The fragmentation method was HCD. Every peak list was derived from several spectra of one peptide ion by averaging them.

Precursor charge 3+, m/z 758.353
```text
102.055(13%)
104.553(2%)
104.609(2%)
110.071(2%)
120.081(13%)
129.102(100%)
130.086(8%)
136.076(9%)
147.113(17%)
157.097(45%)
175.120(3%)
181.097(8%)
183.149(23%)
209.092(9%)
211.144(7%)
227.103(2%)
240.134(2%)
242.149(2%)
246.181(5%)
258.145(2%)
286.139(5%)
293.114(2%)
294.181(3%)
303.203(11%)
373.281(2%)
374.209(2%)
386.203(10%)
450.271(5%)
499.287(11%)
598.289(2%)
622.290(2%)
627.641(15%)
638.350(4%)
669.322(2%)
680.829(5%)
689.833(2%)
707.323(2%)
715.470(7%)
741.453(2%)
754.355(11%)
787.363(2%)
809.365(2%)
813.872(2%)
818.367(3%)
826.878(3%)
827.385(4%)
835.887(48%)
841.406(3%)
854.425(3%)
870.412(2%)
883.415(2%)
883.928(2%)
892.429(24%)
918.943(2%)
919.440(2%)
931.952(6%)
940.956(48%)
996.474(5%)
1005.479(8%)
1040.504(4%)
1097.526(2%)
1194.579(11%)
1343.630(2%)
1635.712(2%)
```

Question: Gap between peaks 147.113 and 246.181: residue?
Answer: The peaks are 99.068 apart, matching valine (V) with residue mass 99.068.

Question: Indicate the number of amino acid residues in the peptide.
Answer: Length: 20 residues.

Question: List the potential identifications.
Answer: GVEPIYET(carb)M(ox)PGWSESTFGVK
Confidence in the match: 0.98

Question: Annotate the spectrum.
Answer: 102.055 [imm. E], 120.081 [imm. F], 129.102 [a2], 130.086 [y1-NH3], 136.076 [imm. Y], 147.113 [y1], 157.097 [b2], 183.149 [int(PI-CO)], 209.092 [int(EP-H2O)], 211.144 [int(PI)], 227.103 [int(EP)], 246.181 [y2], 258.145 [a3], 286.139 [b3], 293.114 [int(YE)], 303.203 [y3], 374.209 [int(PIY)], 450.271 [y4], 638.350 [y6], 854.425 [y8], 1040.504 [y9], 1097.526 [y10], 1194.579 [y11], 1635.712 [b14]

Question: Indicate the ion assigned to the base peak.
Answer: At m/z 129.102 the ion is a2, which denotes the first 2 residues (GV), charge 1+, minus CO.